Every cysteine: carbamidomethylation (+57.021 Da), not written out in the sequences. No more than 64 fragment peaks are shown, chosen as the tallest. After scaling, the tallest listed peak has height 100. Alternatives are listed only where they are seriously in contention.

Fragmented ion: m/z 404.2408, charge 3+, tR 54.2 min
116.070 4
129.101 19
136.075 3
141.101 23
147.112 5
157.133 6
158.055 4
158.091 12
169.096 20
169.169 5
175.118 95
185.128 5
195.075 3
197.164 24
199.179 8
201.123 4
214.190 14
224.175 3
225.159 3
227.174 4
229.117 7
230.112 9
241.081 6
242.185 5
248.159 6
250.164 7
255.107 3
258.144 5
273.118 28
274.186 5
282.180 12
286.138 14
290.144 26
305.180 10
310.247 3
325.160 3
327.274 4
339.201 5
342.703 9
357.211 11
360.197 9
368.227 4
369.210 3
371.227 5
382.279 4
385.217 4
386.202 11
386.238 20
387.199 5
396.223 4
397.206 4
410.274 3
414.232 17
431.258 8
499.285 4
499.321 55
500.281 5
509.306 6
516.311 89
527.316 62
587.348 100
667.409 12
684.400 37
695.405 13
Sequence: KIDGIPALLDR
How sure: 99%
Elemental formula: C54H95N15O16
Precursor error: -6.2 ppm
Bonds covered: 8 of 10
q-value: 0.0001
Neutral mass: 1209.701 Da
Residues the ladder does not order: K1-I2
Fragment assignments:
ion	m/z
y1	175.118
y2	290.144
y4	516.311
y5	587.348
y6	684.400
y6^2	342.703
b2	242.185
b3	357.211
b4	414.232
b5	527.316
b7	695.405
y1-NH3	158.091
y2-NH3	273.118
y3-H2O	385.217
y3-NH3	386.202
y4-NH3	499.285
b2-H2O	224.175
b2-NH3	225.159
b3-H2O	339.201
b4-H2O	396.223
b4-NH3	397.206
b5-H2O	509.306
a2	214.190
a4	386.238
a5	499.321
a7	667.409
PA-CO internal	141.101
AL-CO internal	157.133
PA internal	169.096
AL internal	185.128
LL-CO internal	199.179
ID-CO internal	201.123
LL internal	227.174
ID internal	229.117
IPA internal	282.180
IDG internal	286.138

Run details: The digestion used trypsin. Precursors were fragmented using HCD; instrument: Orbitrap Fusion Lumos.